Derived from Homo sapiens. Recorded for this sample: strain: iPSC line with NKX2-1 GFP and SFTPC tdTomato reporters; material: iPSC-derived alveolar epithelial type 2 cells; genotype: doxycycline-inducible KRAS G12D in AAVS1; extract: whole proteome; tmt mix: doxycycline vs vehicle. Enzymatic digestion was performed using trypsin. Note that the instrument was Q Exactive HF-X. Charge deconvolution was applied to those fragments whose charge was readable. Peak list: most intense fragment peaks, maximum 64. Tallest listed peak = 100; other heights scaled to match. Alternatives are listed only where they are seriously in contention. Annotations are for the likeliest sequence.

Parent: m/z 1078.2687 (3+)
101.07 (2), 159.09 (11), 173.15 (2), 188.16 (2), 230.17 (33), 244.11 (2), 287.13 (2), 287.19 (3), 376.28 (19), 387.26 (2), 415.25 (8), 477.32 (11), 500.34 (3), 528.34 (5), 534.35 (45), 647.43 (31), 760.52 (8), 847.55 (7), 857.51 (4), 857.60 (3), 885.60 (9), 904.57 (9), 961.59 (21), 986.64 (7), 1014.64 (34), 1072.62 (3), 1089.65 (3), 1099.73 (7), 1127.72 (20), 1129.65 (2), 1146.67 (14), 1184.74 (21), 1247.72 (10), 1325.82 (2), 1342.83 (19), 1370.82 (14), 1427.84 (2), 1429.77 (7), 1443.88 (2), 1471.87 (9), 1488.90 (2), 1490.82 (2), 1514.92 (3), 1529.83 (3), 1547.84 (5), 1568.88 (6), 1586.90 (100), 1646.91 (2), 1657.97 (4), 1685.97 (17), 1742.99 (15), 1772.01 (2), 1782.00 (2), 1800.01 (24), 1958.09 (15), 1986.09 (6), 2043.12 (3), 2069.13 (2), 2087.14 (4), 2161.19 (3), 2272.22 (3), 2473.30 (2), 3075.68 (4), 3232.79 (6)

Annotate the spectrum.
376.28 y1 +K[TMT6plex], 477.32 y2 +T, 534.35 y3 +G, 647.43 y4 +L, 760.52 y5 +I, 847.55 y6 +S, 904.57 y7 +G, 961.59 y8 +G, 1089.65 y9 +Q, 1146.67 y10 +G, 1247.72 y11 +T, 1490.82 y13 +GW, 1547.84 y14 +G, 1646.91 y15 +V, 287.19 b1 +[TMT6plex]-G, 415.25 b2 +Q, 528.34 b3 +I, 885.60 b4 +K[TMT6plex], 1014.64 b5 +E, 1127.72 b6 +I, 1184.74 b7 +G, 1370.82 b8 +W, 1471.87 b9 +T, 1586.90 b10 +D, 1685.97 b11 +V, 1742.99 b12 +G, 1800.01 b13 +G, 1986.09 b14 +W, 2087.14 b15 +T, 2272.22 b17 +GQ, 2473.30 b20 +GGS, 1072.62 y9-NH3, 1129.65 y10-NH3, 1529.83 y14-H2O, 1568.88 b10-H2O, 1782.00 b13-H2O, 2069.13 b15-H2O, 387.26 a2, 500.34 a3, 857.60 a4, 986.64 a5, 1099.73 a6, 1342.83 a8, 1443.88 a9, 1657.97 a11, 1772.01 a13, 1958.09 a14, 3232.79 prec, 244.11 internal GW, 287.13 internal TGQ, 101.07 imm(Q), 159.09 imm(W), 230.17 intact tag

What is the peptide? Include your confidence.
[TMT6plex]-GQIK[TMT6plex]EIGWTDVGGWTGQGGSILGTK[TMT6plex] [very high, 99%]

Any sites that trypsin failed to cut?
Missed cleavages: 1; C-terminal to K4.

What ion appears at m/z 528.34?
The peak at m/z 528.34 is b3: the first 3 residues (GQI), charge 1+.

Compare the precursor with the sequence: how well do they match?
With a calculated m/z of 1078.2693, the error comes to -0.5 ppm.